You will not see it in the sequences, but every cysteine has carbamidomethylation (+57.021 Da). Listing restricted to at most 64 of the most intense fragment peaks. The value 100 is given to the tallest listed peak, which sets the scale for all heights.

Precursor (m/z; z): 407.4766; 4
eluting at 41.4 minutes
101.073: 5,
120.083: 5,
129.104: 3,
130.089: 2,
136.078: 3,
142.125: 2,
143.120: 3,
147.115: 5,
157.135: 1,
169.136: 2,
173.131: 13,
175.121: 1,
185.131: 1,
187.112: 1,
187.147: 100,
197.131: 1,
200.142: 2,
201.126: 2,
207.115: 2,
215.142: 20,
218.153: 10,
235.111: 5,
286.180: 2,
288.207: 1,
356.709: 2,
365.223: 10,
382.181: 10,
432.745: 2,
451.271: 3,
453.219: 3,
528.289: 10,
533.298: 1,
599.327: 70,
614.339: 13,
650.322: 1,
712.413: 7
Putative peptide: KASESFIPEHVLNR
Chance of being right: 90%
Modifications: none
Precursor error: +15.2 ppm
Matched intensity: 3%
Bond coverage: 4 of 13
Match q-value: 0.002
Residues whose order the peaks leave open: K1-A2, S3-F6, P8-N13
Assignments:
101.073: 5 "unassigned",
120.083: 5 "imm F",
129.104: 3 "unassigned",
130.089: 2 "unassigned",
136.078: 3 "unassigned",
142.125: 2 "unassigned",
143.120: 3 "unassigned",
147.115: 5 "unassigned",
157.135: 1 "unassigned",
169.136: 2 "unassigned",
173.131: 13 "unassigned",
175.121: 1 "y1",
185.131: 1 "unassigned",
187.112: 1 "unassigned",
187.147: 100 "unassigned",
197.131: 1 "unassigned",
200.142: 2 "b2",
201.126: 2 "unassigned",
207.115: 2 "unassigned",
215.142: 20 "unassigned",
218.153: 10 "unassigned",
235.111: 5 "unassigned",
286.180: 2 "unassigned",
288.207: 1 "unassigned",
356.709: 2 "unassigned",
365.223: 10 "unassigned",
382.181: 10 "unassigned",
432.745: 2 "y7²⁺",
451.271: 3 "unassigned",
453.219: 3 "unassigned",
528.289: 10 "unassigned",
533.298: 1 "unassigned",
599.327: 70 "unassigned",
614.339: 13 "unassigned",
650.322: 1 "b6",
712.413: 7 "unassigned"

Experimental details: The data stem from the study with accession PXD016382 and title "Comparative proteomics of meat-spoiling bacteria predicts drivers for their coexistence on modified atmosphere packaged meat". Conditions of this sample: material: bacterial cells; medium: meat simulation medium; time: exponential growth phase. Cleaved with trypsin. Recorded with HCD fragmentation (instrument: Q Exactive HF-X).